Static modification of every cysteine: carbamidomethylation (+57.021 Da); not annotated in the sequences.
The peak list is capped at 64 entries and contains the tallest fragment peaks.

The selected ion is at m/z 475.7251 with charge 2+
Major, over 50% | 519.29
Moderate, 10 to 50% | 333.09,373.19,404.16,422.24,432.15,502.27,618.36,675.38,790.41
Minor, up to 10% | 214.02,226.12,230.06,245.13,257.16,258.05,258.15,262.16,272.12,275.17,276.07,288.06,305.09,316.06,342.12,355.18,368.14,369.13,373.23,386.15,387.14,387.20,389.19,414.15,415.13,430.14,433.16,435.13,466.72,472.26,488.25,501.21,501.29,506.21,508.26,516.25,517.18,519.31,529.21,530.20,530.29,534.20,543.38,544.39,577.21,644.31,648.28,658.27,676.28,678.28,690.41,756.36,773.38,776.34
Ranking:
#1 CN(+0.98)GVPFQK (confidence 0.99)
Mods: deamidation on N2; Molecular formula: C41H63N11O13S; Monoisotopic mass: 949.4328 Da; Cleavages seen: 6 of 7; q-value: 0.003; Measured neutral mass: 949.436 Da
Peaks accounted for:
y4	519.29
y7	790.41
y6	675.38
y4-NH3	502.27
a4	404.16
int. PFQ	373.19
y5	618.36
y3	422.24
b3	333.09
b4	432.15
b3-NH3	316.06
y7-NH3	773.38
y2-NH3	258.15
y2	275.17
y4-H2O	501.29
b5	529.21
b4-H2O	414.15
y2-H2O	257.16
b6	676.28
b6-H2O	658.27
b2-H2O	258.05
b2	276.07
a5	501.21
precursor-H2O++	466.72
int. N(+0.98)GV	272.12
int. PF	245.13
b4-NH3	415.13
a3	305.09
a6	648.28

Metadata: Taxonomy: Adineta vaga. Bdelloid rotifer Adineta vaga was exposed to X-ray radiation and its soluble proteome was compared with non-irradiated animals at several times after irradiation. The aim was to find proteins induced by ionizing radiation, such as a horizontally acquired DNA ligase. Sample details: material: whole animal soluble protein extract. The protein sample was treated with trypsin for digestion. Measurements were performed with timsTOF Pro as the instrument.